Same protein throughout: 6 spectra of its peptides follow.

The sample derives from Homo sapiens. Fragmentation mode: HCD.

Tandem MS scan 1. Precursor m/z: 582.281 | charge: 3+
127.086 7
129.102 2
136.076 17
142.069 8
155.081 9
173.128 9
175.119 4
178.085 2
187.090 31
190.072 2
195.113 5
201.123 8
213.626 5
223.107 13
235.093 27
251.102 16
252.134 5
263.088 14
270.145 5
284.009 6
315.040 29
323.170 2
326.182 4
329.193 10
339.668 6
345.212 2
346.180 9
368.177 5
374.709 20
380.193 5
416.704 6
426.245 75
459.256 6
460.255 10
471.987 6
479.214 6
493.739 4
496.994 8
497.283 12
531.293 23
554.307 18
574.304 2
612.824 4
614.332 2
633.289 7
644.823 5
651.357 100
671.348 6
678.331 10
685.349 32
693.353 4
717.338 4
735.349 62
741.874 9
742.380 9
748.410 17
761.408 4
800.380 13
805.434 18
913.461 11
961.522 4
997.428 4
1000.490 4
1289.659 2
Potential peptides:
1) MMPPPPAAM[+15.9949]GPPGAPPGR - 99%
What each peak is:
127.086  internal GP-CO
155.081  internal GP
175.119  y1+
195.113  internal PP
213.626  y4++
235.093  a2+
252.134  internal GPP
263.088  b2+
323.170  internal PPGA
326.182  y7++
329.193  y3+
374.709  y8++
426.245  y4+
460.255  internal PPPPA
497.283  y5+
531.293  internal PPPPAA
554.307  y6+
612.824  y14-CH4SO++
633.289  b6-H2O+
644.823  y14++
651.357  y7+
693.353  y15++
741.874  y16++
742.380  y16++ 13C
748.410  y8+
805.434  y9+
997.428  b10+

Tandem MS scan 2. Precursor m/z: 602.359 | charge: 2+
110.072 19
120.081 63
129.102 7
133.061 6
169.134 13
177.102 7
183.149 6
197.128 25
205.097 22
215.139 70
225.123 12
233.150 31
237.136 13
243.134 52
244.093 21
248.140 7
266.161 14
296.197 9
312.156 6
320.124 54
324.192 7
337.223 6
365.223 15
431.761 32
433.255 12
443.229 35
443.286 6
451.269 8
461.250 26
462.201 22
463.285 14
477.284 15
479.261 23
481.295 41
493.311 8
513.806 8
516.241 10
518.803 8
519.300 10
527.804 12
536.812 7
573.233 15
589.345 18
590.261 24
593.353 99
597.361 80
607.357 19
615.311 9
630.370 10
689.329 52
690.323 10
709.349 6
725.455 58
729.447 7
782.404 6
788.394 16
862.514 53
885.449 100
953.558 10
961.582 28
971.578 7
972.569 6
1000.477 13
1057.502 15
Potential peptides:
1) EIVHKPGPITL - 99%
What each peak is:
110.072  H immonium
215.139  a2+
225.123  b2-H2O+
233.150  y2+
237.136  internal VH
243.134  b2+
266.161  internal HK
324.192  b3-H2O+
431.761  y8++
443.286  y4+
451.269  a4+
461.250  b4-H2O+
477.284  b9-H2O++
479.261  b4+
481.295  y9++
527.804  b10-H2O++
536.812  b10++
589.345  b5-H2O+
593.353  precursor-H2O++
597.361  y6+
607.357  b5+
725.455  y7+
862.514  y8+
953.558  b9-H2O+
961.582  y9+

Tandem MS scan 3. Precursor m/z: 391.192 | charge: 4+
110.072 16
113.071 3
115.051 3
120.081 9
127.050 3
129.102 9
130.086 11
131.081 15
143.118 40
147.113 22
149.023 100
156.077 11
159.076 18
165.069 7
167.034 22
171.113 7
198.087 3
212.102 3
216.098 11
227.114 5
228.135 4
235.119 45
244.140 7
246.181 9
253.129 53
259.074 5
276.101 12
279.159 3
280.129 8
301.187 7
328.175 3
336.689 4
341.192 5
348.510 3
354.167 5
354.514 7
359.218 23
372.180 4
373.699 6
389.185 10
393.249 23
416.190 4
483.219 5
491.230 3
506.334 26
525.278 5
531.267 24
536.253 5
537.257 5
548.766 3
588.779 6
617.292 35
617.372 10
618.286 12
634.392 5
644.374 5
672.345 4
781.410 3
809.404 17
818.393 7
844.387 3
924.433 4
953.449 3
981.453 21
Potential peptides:
1) TGGIGDSRPPSFHPH - 99%
What each peak is:
110.072  H immonium
120.081  F immonium
131.081  a2+
156.077  y1+
159.076  b2+
198.087  b3-H2O+
216.098  b3+
228.135  internal GGI
235.119  y2-H2O+
253.129  y2+
341.192  internal SRP
354.514  y9+++
372.180  y3-H2O+
416.190  internal GDSR
483.219  b6-H2O+
531.267  y9++
537.257  y4+
588.779  y10++
617.292  y11++
818.393  y7+

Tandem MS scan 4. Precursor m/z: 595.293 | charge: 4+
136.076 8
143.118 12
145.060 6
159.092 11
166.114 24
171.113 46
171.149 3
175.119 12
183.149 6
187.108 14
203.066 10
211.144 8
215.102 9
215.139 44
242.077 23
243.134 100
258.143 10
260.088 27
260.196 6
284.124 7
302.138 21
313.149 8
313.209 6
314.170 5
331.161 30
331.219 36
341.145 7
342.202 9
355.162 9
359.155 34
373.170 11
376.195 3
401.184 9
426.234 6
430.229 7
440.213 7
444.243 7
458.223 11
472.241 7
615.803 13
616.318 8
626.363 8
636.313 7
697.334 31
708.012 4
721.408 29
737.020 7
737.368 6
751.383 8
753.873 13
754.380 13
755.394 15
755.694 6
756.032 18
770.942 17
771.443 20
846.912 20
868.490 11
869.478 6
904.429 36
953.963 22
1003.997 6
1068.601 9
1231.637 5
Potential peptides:
1) IGSDVVDWLYHNVEGFTDRR - 99%
What each peak is:
136.076  Y immonium
143.118  a2+
159.092  W immonium
166.114  y2++
171.113  b2+
175.119  y1+
242.077  internal GSD-H2O
258.143  b3+
260.088  internal GSD
313.209  y2-H2O+
314.170  internal DVV
331.219  y2+
355.162  b4-H2O+
359.155  internal GSDV
373.170  b4+
376.195  y6++
401.184  internal VDW
444.243  a5+
472.241  b5+
615.803  y10++
636.313  y15+++
697.334  y11++
751.383  y6+
753.873  y12++
754.380  y12++ 13C
755.694  y19+++
846.912  y13++
904.429  y14++
953.963  y15++

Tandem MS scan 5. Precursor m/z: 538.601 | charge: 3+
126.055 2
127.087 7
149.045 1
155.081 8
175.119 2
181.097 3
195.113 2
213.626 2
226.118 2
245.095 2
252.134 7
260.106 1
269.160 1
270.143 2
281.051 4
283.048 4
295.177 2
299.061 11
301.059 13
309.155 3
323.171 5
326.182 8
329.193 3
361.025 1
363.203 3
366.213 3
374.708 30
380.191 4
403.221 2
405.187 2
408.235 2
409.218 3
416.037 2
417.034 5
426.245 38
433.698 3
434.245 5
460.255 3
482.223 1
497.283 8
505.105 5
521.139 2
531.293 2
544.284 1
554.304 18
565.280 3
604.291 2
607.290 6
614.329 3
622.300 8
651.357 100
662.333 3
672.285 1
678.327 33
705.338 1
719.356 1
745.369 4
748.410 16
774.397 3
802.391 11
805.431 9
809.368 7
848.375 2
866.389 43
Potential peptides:
1) M[+15.9949]PPPPAAMGPPGAPPGR - 98%
What each peak is:
127.087  internal GP-CO
155.081  internal GP
175.119  y1+
181.097  b2-CH4SO+
195.113  internal PP
213.626  y4++
226.118  internal PGA
245.095  b2+
252.134  internal GPP
260.106  internal AMG
309.155  internal GPPG
323.171  internal PPGA
326.182  y7++
329.193  y3+
363.203  internal PPPA
374.708  y8++
403.221  y9++
408.235  y4-H2O+
409.218  y4-NH3+
426.245  y4+
460.255  internal PPPPA
497.283  y5+
531.293  internal PPPPAA
554.304  y6+
565.280  internal PPPAAM
607.290  b6+
614.329  b7-CH4SO+
651.357  y7+
678.327  b7+
745.369  b8-CH4SO+
748.410  y8+
802.391  b9-CH4SO+
805.431  y9+
809.368  b8+
848.375  b9-H2O+
866.389  b9+

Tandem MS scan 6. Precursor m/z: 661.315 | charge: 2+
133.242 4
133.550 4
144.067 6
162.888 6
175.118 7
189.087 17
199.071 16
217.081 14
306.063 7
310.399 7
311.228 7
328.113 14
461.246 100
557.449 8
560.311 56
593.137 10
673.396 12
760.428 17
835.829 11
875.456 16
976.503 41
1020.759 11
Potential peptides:
1) DTETDSLVSAQR - 99%
What each peak is:
175.118  y1+
189.087  a2+
199.071  b2-H2O+
217.081  b2+
328.113  b3-H2O+
461.246  y4+
560.311  y5+
673.396  y6+
760.428  y7+
875.456  y8+
976.503  y9+

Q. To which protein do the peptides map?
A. Segment polarity protein dishevelled homolog DVL-3 (DVL3, Q92997).

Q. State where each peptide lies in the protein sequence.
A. TGGIGDSRPPSFHPH (106-120), DTETDSLVSAQR (132-143), EIVHKPGPITL (321-331), IGSDVVDWLYHNVEGFTDRR (443-462), MMPPPPAAMGPPGAPPGR (668-685), MPPPPAAMGPPGAPPGR (669-685).

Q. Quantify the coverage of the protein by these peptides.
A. The covered part amounts to 76 of 716 residues (11%).